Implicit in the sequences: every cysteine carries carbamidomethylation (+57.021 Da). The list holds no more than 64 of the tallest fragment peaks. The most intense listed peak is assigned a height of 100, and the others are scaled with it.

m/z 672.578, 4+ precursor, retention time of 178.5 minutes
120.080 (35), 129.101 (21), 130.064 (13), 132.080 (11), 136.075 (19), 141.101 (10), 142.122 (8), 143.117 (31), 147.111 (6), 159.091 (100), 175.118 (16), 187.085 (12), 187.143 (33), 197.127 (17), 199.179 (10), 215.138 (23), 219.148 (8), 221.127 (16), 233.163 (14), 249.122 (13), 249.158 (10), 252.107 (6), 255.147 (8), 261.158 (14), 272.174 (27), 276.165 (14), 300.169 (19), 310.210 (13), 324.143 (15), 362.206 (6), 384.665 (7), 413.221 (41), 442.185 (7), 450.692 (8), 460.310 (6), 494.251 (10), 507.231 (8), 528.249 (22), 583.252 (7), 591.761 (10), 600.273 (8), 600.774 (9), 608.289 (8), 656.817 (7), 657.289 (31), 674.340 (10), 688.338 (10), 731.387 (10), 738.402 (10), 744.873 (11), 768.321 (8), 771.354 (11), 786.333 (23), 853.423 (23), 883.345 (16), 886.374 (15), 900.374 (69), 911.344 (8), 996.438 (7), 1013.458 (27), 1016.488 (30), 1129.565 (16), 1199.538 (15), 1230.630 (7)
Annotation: y1 +R 175.118, y2 +T 276.165, y3 +H 413.221, y4 +D 528.249, y5 +E 657.289, y6 +E 786.333, y7 +N 900.374, y7²⁺ 450.692, y8 +I 1013.458, y8²⁺ 507.231, y9 +W 1199.538, y9²⁺ 600.273, y10²⁺ +I 656.817, b4 494.251, b5 +N 608.289, b6 +Y 771.354, b7 +D 886.374, b11²⁺ 688.338, b12²⁺ +I 744.873, y6-H2O 768.321, y6-H2O²⁺ 384.665, y7-NH3 883.345, y8-NH3 996.438, y9-NH3²⁺ 591.761, a2 143.117, int TF-CO 221.127, int FL-CO 233.163, int TF 249.122, int HN 252.107, int FL 261.158, int IW-CO 272.174, int IW 300.169, int WH 324.143, int TFL 362.206, F immonium 120.080, Y immonium 136.075, W immonium 159.091, y9²⁺ M+1 600.774
Peptide call: GIWHNYDKTFLIWINEEDHTR
Assignment confidence: 0.99
Mods: none
Elemental formula: C124H175N33O35
Calculated monoisotopic mass: 2686.2928 Da
Share of listed intensity explained: 68%
Bond coverage: 14 of 20
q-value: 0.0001
Measured neutral mass: 2686.283 Da
Order not fixed by the main ion series: G1-H4, K8-L11
Another precursor seems to contribute: ITLYDYDLLSK (2+, m/z 672.36): y1 147.111, b2 215.138, y4 460.310, y6 738.402, y7 853.423, y8 1016.488, y9 1129.565

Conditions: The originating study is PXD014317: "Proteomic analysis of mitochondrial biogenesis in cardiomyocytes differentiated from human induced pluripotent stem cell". The study covers Homo sapiens and Mus musculus. Sample conditions: material: iPSC-derived cardiomyocytes; time: day 115 of differentiation; extract: mitochondria-enriched protein extract. Enzyme: trypsin. The instrument used was Q Exactive.